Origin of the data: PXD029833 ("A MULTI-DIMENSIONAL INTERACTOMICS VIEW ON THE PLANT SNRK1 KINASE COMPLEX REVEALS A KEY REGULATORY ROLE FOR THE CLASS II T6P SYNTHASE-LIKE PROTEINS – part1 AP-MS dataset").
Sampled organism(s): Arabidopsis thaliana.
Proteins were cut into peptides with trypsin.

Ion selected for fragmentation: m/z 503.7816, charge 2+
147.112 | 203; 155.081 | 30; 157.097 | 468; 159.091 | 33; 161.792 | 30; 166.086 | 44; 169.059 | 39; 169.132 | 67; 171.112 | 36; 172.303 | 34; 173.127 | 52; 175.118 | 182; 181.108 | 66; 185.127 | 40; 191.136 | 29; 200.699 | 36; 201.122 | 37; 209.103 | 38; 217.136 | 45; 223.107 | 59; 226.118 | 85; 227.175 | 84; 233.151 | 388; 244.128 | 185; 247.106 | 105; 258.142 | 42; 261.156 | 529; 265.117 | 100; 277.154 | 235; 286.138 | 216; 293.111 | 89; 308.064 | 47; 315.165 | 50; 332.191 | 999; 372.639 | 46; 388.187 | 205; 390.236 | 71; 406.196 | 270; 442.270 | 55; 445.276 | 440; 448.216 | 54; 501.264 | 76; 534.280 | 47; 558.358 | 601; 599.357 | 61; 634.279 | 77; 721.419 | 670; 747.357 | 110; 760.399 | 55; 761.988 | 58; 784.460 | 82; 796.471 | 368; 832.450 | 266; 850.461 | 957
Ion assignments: 147.112 [y1 +K], 261.156 [y2 +N], 332.191 [y3 +A], 445.276 [y4 +I], 558.358 [y5 +L], 721.419 [y6 +Y], 850.461 [y7 +E], 157.097 [b2 +GV], 286.138 [b3 +E], 244.128 [y2-NH3], 315.165 [y3-NH3], 832.450 [y7-H2O], 258.142 [a3], 185.127 [internal IA], 227.175 [internal LI], 265.117 [internal EY-CO], 277.154 [internal YL], 293.111 [internal EY], 388.187 [internal EYL-H2O], 390.236 [internal YLI], 406.196 [internal EYL]
Rank 1: GVEYLIANK (very high)
Modified residues: none; Monoisotopic mass: 1005.5495 Da; Precursor mass error: -0.8 ppm; Intensity explained: 72%; Bond coverage: 7 of 8; Precursor neutral mass: 1005.549 Da